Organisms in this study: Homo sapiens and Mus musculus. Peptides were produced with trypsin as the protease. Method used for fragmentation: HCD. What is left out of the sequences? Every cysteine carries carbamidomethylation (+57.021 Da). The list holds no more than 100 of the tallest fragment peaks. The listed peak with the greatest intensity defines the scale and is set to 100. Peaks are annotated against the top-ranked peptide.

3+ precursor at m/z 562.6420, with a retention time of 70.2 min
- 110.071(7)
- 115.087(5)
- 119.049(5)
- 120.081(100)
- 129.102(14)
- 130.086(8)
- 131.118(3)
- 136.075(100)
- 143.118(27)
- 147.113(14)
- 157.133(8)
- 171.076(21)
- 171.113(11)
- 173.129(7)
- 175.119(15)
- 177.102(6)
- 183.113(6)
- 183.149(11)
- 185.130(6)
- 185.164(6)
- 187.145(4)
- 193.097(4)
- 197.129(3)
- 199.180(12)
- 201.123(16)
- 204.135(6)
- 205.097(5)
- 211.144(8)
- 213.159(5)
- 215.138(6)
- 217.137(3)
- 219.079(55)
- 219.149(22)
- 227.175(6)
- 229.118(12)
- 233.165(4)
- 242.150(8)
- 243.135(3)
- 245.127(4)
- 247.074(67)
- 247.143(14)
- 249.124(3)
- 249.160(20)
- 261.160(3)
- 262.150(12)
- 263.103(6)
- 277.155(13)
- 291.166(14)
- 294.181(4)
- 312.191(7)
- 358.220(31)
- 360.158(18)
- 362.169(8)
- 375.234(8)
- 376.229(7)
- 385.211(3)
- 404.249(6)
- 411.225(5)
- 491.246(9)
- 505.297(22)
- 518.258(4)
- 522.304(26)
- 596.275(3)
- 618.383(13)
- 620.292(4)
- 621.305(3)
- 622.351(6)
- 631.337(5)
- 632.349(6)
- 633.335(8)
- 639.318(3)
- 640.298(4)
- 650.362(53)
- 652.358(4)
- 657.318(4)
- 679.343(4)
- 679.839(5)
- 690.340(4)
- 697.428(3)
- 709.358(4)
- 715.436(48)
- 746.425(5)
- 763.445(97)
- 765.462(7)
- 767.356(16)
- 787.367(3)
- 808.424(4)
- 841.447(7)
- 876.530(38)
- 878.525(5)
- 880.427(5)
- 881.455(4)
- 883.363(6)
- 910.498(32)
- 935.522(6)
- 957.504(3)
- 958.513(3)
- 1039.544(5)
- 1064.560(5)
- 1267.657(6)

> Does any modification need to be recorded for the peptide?
No, nothing to report.

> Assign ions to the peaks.
mz,ion
120.081,F immonium
129.102,y1-H2O
130.086,y1-NH3
136.075,Y immonium
147.113,y1
204.135,y2
249.160,a2
277.155,b2
291.166,y3
294.181,internal PLT-H2O
312.191,internal PLT
358.220,y7(2+)
404.249,y4
505.297,y5
618.383,y6
697.428,y7-H2O
715.436,y7
808.424,b7
935.522,y9
1064.560,y10

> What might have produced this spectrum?
#1 YIVFVEGYPLTISGK (firm)
Probable co-eluting peptide: DMILQFISR (2+, m/z 561.80): y1 175.119, b2 247.074, y2 262.150, b3 360.158, y3 375.234, y4 522.304, y5 650.362, y6 763.445, y7 876.530